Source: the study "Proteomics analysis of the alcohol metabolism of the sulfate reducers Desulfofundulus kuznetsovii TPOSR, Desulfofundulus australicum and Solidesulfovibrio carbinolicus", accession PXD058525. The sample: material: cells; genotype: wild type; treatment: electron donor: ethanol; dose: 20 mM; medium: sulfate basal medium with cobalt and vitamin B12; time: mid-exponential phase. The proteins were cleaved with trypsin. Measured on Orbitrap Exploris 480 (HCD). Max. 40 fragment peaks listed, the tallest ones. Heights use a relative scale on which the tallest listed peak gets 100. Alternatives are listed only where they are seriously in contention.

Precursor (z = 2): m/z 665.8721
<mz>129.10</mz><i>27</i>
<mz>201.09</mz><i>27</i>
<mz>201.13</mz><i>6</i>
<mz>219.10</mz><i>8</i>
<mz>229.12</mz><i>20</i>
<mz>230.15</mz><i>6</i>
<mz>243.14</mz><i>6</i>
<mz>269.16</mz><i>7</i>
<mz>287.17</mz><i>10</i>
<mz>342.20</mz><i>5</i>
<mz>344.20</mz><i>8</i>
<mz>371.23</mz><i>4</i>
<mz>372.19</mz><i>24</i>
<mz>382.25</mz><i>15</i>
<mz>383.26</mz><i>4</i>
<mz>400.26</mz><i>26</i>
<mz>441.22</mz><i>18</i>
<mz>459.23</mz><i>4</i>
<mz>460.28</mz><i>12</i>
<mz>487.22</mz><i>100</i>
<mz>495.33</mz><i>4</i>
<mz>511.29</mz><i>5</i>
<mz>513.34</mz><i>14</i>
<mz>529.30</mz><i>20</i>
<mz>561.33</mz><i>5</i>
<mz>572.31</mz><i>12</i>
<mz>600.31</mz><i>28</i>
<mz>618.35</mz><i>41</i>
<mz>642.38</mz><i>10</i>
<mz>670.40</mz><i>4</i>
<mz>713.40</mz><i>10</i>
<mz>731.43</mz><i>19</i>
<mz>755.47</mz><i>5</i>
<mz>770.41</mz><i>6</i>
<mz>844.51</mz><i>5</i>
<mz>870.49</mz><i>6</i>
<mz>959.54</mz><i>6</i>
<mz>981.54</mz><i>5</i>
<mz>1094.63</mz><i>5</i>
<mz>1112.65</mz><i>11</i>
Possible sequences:
#1 [Gln->pyro-Glu]-QFLDLLGTKIEA (99%)
Chemical formula: C62H99N13O19
Calculated monoisotopic mass: 1329.7180 Da
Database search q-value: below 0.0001
Source protein: Protease (C3Y92_13790, A0A4P6HNA2)
Protein positions: 184-195
Neutral mass: 1329.730 Da
Residues whose order the peaks leave open: Q1-L3, K9-I10, E11-A12
Marked peaks: y2 at 219.10 | y4 at 460.28 | y5 at 561.33 | y6 at 618.35 | y7 at 731.43 | y8 at 844.51 | y9 at 959.54 | b3 at 372.19 | b4 at 487.22 | b5 at 600.31 | b7 at 770.41 | b10 at 1112.65 | y2-H2O at 201.09 | b9-H2O at 981.54 | b10-H2O at 1094.63 | a3 at 344.20 | a5 at 572.31 | internal-LD-CO at 201.13 | internal-LD at 229.12 | internal-IE at 243.14 | internal-GTK-H2O at 269.16 | internal-GTK at 287.17 | internal-LDL at 342.20 | internal-KIE at 371.23 | internal-LGTK at 400.26